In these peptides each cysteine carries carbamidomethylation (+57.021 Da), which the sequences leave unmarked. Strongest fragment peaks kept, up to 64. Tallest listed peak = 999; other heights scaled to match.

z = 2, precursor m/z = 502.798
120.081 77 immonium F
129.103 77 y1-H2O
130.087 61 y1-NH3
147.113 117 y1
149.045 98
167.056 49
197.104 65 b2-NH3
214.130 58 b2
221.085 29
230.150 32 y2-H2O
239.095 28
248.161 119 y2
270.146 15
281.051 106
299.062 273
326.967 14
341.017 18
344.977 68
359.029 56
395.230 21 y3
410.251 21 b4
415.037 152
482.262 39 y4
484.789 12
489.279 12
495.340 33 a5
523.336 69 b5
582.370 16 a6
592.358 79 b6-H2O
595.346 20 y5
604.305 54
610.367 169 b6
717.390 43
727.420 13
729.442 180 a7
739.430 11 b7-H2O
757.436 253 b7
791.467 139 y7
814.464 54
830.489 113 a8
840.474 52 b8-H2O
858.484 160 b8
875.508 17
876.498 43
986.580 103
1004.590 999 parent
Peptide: GRPVISFTK
Certainty: almost certain, 99%
Modifications: none; Formula: C46H77N13O12; Monoisotopic mass: 1003.5815 Da; Species: Trichoplusia ni; Precursor neutral mass: 1003.581 Da

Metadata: The study covers Spodoptera frugiperda and Trichoplusia ni. The sample: strain: High Five; material: cells; extract: tryptic peptides, high pH reversed-phase prefractionated; method: MaxQuant Andromeda peak list, HCD FTMS. Protease used: trypsin. Fragment peaks have been charge-reduced to 1+ wherever their charge could be determined.